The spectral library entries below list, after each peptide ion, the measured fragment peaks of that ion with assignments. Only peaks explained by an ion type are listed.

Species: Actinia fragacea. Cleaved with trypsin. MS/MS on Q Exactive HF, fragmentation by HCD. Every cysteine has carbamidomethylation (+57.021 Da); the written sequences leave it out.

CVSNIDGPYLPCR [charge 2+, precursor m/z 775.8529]
133.043:21 a1
136.075:21 immonium Y
155.081:18 internal GP
175.118:13 y1
202.081:12 internal SN
232.111:100 a2
260.106:32 b2
329.126:7 b3-H2O
347.137:11 b3
383.190:7 internal IDGP
432.201:64 y3
443.168:10 b4-H2O
574.260:8 b5
708.345:12 y5
805.400:11 y6
862.422:55 y7
977.450:59 y8
1204.580:10 y10
1205.578:12 y10 13C
1291.605:53 y11
How sure: fairly confident, 90%